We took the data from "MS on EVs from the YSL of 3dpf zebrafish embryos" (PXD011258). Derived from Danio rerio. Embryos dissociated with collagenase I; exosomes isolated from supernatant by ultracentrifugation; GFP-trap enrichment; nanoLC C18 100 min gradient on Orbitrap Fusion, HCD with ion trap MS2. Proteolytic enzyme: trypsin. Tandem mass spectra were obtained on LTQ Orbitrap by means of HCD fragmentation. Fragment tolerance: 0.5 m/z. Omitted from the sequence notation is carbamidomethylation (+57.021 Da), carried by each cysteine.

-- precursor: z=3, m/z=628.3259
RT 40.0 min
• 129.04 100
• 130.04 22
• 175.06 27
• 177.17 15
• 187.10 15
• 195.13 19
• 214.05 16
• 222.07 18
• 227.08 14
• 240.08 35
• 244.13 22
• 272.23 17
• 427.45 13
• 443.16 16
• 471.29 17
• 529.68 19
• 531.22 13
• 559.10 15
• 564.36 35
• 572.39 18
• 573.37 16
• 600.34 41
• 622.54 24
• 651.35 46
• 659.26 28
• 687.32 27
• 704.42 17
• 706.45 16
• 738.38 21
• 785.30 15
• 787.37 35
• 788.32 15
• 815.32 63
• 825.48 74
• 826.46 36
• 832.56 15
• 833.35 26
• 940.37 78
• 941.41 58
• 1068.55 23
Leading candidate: SRVQESQKDSSSYILR, 99%
Modified residues: none | Molecular formula: C78H131N25O29 | Calculated monoisotopic mass: 1881.9545 Da | Intensity explained: 58% | Backbone bonds with an ion: 11 of 15 | From protein: Anosmin-1b isoform X1 (anos1b, A0AC58IDR3) | Residues: 460-475 | Neutral mass: 1881.956 Da
Matched peaks: 175.06 [y1] | 227.08 [b2-17] | 244.13 [b2] | 471.29 [b4] | 529.68 [b9(2+)] | 564.36 [y4] | 600.34 [b5] | 622.54 [parent-18(3+)] | 651.35 [y5] | 687.32 [b6] | 738.38 [y6] | 787.37 [a7] | 815.32 [b7] | 825.48 [y7] | 826.46 [y7 M+1] | 940.37 [y8] | 941.41 [y8 M+1] | 1068.55 [y9]